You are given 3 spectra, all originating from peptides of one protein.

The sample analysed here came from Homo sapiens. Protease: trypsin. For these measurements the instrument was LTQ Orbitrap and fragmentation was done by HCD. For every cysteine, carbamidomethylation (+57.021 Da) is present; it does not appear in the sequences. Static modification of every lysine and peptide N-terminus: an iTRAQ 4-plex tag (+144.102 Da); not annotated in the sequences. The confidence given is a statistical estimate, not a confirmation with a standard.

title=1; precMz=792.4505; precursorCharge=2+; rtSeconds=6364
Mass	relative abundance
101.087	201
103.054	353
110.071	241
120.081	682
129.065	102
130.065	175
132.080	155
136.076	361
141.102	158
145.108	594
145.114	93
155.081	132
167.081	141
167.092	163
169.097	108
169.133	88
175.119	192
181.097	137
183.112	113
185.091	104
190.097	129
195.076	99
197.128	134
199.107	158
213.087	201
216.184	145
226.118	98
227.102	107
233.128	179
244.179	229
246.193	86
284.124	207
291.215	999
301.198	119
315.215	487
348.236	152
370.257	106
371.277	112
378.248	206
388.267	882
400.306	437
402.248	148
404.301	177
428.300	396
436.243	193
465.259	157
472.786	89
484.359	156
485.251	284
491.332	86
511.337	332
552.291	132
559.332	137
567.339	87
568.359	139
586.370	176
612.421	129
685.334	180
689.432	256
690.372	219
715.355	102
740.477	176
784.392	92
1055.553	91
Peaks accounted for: 175.119 y1 +R, 485.251 y3 +YF, 685.334 y5 +AE, 784.392 y6 +V, 1055.553 y9 +GLT, 244.179 b1 +V, 315.215 b2 +A, 428.300 b3 +L, 586.370 b5 +TG, 511.337 b4-H2O, 568.359 b5-H2O, 216.184 a1, 400.306 a3, 120.081 imm(F), 136.076 imm(Y), 145.108 whole tag
Peptide: VALTGLTVAEYFR, 99%

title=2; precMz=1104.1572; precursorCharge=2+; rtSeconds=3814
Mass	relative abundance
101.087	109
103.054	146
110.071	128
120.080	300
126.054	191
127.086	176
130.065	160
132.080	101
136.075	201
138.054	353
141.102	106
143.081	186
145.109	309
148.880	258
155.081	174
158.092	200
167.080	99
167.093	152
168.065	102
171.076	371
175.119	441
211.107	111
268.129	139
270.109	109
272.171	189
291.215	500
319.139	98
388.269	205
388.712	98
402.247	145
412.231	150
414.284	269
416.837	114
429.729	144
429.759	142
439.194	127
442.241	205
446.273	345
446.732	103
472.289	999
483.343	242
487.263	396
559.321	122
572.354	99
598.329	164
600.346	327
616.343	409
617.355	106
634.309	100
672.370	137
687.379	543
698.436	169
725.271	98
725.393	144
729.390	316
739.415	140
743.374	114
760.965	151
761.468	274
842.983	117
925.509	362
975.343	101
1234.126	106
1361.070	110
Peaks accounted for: 175.119 y1 +R, 446.273 y4 +TLG, 672.370 y6 +PE, 729.390 y7 +G, 925.509 y9 +PV, 760.965 y13^2+, 472.289 b3 +VLD, 559.321 b4 +S, 616.343 b5 +G, 687.379 b6 +A, 158.092 y1-NH3, 598.329 b5-H2O, 483.343 int. PIK, 145.109 whole tag, 761.468 y13^2+ isotope
Peptide: VLDSGAPIKIPVGPETLGR, 99%

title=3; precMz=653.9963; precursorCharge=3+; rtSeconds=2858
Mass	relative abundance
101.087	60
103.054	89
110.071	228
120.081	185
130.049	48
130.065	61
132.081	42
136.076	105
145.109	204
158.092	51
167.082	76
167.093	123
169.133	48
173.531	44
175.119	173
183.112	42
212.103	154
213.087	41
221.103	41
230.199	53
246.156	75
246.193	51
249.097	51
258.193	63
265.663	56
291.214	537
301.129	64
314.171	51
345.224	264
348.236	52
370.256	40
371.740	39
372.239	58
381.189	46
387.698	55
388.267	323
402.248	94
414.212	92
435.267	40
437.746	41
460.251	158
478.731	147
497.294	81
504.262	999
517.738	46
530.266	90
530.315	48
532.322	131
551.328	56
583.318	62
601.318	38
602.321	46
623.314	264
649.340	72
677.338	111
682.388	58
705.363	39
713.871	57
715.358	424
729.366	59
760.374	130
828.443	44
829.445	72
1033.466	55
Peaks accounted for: 175.119 y1 +R, 246.156 y2 +A, 345.224 y3 +V, 460.251 y4 +D, 623.314 y5 +Y, 760.374 y6 +H, 1033.466 y9 +GSE, 258.193 b1 +I, 504.262 b3 +MD, 601.318 b4 +P, 715.358 b5 +N, 828.443 b6 +I, 158.092 y1-NH3, 230.199 a1, 212.103 int. PN, 213.087 int. DP, 301.129 int. HY, 110.071 imm(H), 136.076 imm(Y), 145.109 whole tag
Peptide: IMDPNIVGSEHYDVAR, 99%

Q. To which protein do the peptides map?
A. ATP synthase F(1) complex subunit beta, mitochondrial (ATP5F1B, P06576).

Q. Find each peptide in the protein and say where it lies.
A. VLDSGAPIKIPVGPETLGR (125-143), VALTGLTVAEYFR (282-294), IMDPNIVGSEHYDVAR (407-422).

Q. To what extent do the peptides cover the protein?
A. Covered residues: 48/529 (9%).